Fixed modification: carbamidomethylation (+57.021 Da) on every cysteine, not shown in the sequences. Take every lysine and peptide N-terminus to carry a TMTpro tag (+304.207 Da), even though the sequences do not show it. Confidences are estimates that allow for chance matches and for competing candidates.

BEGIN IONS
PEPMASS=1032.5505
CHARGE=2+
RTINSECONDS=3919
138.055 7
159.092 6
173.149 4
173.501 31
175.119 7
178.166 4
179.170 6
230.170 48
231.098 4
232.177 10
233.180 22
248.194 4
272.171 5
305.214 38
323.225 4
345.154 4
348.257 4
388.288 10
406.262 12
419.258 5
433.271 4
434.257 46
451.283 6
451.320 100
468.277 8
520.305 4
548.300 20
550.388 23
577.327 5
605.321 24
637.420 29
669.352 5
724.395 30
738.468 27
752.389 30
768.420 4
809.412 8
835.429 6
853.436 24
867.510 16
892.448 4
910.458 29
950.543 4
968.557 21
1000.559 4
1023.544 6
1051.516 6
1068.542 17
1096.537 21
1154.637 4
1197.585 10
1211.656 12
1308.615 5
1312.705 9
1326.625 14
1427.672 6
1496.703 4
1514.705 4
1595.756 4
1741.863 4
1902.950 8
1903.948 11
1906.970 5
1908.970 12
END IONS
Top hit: ENGFTGWTETSVK
Certainty: firm
Modifications: only the fixed ones
Elemental formula: C80[13C]14H144N18[15N]4O29
Monoisotopic mass: 2063.0821 Da
Share of listed intensity explained: 71%
Taxon: Rattus norvegicus
Order not shown by the fragments: none
Ion assignments:
159.09	imm. W
231.10	int TE
305.21	intact tag
345.15	int TGW
406.26	a1
434.26	b1
451.32	y1
520.31	a2
548.30	b2
550.39	y2
577.33	a3
605.32	b3
637.42	y3
724.40	a4
738.47	y4
752.39	b4
835.43	b5-18
853.44	b5
867.51	y5
892.45	b6-18
910.46	b6
950.54	y6-18
968.56	y6
1023.54	parent-18^2
1068.54	a7
1096.54	b7
1154.64	y7
1197.59	b8
1211.66	y8
1308.62	b9-18
1312.71	y9
1326.63	b9
1427.67	b10
1496.70	b11-18
1514.71	b11
1595.76	b12-18

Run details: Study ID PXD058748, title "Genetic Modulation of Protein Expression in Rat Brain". Taxon: Rattus norvegicus. The sample: material: whole brain. Cleavage enzyme: trypsin. MS2 spectra: HCD, acquired on Orbitrap Fusion.